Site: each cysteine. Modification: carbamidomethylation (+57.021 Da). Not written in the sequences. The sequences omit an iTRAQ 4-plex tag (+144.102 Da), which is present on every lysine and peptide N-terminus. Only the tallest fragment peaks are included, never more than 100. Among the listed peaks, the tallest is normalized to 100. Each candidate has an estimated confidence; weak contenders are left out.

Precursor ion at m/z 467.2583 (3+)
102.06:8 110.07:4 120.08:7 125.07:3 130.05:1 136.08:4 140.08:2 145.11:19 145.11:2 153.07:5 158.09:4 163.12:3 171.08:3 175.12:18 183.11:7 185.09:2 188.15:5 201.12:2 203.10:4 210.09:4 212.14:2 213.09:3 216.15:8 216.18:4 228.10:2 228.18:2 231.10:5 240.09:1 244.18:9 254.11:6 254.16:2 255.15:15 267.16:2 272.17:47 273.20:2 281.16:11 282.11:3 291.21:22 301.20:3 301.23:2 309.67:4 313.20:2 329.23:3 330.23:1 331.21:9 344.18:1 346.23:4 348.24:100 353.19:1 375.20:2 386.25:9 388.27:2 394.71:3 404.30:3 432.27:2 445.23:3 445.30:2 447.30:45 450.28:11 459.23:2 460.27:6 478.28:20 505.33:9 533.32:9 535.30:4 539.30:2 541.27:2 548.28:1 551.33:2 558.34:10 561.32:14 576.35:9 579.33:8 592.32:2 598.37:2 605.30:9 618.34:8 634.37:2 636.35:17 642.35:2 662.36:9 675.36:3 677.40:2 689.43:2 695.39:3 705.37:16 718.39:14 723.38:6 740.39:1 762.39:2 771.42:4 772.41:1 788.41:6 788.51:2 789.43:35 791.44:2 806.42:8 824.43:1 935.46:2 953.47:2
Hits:
1) VSFTGSTEVGK (almost certain)
Modifications: only the fixed ones; Calculated mass: 1398.7598 Da; Explained intensity: 53%; Backbone bonds with an ion: 10 of 10; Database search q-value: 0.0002; From protein: Aldehyde dehydrogenase, cytosolic 1 (Aldh1a7, O35945); Protein's organism: Mus musculus; Precursor neutral mass: 1398.753 Da; Order not shown by the fragments: none
What each peak is:
348.24: y2
447.30: y3
291.21: y1
478.28: b3
145.11: tag ion
636.35: b5
705.37: b6-H2O
561.32: b4-H2O
450.28: a3
558.34: y4-H2O
331.21: b2
576.35: y4
244.18: b1
579.33: b4
102.06: imm(E)
618.34: b5-H2O
806.42: b7-H2O
120.08: imm(F)
460.27: b3-H2O
723.38: b6
231.10: internal-TE
216.18: a1
203.10: internal-TE-CO
695.39: a6
213.09: internal-TE-H2O
935.46: b8-H2O
273.20: y1-H2O
677.40: y5
313.20: b2-H2O
953.47: b8
551.33: a4
330.23: y2-H2O
824.43: b7

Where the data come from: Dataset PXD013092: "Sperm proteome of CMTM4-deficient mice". The sample was prepared from Mus musculus. Sample conditions: material: sperm; itraq mix: Cmtm4 knockout and wild type. Proteins were subjected to digestion with trypsin. Run on Q Exactive.